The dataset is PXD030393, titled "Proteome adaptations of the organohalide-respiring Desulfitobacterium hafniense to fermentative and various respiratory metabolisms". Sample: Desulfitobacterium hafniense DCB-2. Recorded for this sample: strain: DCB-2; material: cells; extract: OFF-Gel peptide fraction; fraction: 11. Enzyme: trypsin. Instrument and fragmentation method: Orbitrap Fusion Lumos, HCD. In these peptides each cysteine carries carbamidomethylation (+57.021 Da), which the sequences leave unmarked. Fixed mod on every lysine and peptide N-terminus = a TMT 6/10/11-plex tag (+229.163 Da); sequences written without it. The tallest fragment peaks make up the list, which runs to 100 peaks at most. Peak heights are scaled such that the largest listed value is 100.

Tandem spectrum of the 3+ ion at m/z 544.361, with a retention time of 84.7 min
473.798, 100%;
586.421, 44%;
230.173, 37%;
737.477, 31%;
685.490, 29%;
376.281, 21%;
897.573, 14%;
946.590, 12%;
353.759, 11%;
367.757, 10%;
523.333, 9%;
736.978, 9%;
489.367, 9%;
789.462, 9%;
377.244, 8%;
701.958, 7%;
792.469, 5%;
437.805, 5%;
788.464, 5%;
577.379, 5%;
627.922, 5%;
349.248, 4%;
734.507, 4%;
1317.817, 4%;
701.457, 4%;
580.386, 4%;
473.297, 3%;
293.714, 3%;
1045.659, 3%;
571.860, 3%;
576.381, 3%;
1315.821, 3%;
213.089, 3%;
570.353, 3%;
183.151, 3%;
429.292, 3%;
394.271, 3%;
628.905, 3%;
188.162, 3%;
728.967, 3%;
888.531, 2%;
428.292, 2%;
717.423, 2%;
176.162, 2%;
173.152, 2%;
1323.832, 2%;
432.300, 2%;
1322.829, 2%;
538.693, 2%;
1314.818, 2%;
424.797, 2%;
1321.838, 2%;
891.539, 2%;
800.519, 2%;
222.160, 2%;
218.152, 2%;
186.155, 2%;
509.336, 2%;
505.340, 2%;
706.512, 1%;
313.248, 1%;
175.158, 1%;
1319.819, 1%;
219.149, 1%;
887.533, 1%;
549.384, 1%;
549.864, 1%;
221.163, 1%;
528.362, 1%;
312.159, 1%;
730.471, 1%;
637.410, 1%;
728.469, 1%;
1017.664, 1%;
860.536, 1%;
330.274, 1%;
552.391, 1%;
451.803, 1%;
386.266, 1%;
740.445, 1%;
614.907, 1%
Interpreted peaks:
376.28,y_1 +K
489.37,y_2 +L
586.42,y_3 +P
293.71,y_3^2
685.49,y_4 +V
946.59,b_4
473.80,b_4^2
1045.66,b_5 +V
523.33,b_5^2
571.86,b_6^2 +P
701.46,b_2-NH3
1017.66,a_5
230.17,intact tag
Candidate: KMEVVPLK - 0.80